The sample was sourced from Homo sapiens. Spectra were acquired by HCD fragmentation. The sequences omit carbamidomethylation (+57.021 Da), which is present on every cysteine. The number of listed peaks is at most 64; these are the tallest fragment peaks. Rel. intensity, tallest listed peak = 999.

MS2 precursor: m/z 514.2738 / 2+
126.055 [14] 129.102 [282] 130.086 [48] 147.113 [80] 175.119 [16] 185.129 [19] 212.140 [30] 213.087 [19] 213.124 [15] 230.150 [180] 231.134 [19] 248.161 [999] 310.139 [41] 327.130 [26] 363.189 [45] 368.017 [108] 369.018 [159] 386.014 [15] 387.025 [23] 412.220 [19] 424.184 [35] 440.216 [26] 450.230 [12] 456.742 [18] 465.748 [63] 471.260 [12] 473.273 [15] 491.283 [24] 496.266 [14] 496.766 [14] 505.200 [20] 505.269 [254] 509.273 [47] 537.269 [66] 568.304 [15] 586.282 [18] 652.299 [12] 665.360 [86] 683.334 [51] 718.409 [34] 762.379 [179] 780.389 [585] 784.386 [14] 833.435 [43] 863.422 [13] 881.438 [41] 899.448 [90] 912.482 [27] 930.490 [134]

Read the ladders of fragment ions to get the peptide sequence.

The uncharged mass of the precursor at m/z 514.2738 (2+) is 1026.533 Da.

y series, C-terminal residue first, counted from water plus a proton (19.018):
y1 147.113: +128.095 = K
y2 248.161: +101.048 = T
y3 363.189: +115.028 = D
y4 491.283: +128.094 = K
y6 718.409: +227.126 = a gap that may be A + R, or L/I + N, or Q + V (this step gives no order)
y7 833.435: +115.026 = D
y8 930.490: +97.055 = P
Gap from the last y ion to MH+: 97.05 = P

Stepping through the b ions from the N-terminus, beginning from a proton (1.007):
b? 310.139: +309.132 = unidentified residues
b? 424.184: +114.045 = N
b? 537.269: +113.085 = L/I
b? 665.360: +128.091 = K
b? 780.389: +115.029 = D
b? 881.438: +101.049 = T
Step from the last b ion to MH+ less water: 128.09 = K

The match is PPDNIKDTK (calculated mass 1026.535 Da). Telling L from I takes more than these masses.

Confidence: 99%
Labelled peaks:
- y1-H2O, 129.10
- y1-NH3, 130.09
- y1, 147.11
- int PD, 213.09
- y2-H2O, 230.15
- y2-NH3, 231.13
- y2, 248.16
- b3, 310.14
- int PDN, 327.13
- y3, 363.19
- b4, 424.18
- int PDNI, 440.22
- y8-H2O(2+), 456.74
- y8(2+), 465.75
- int DNIK, 471.26
- y4-H2O, 473.27
- y4, 491.28
- precursor-H2O(2+), 505.27
- a5, 509.27
- b5, 537.27
- b6, 665.36
- int PDNIKD, 683.33
- y6, 718.41
- b7-H2O, 762.38
- b7, 780.39
- y7, 833.44
- b8-H2O, 863.42
- b8, 881.44
- y8-H2O, 912.48
- y8, 930.49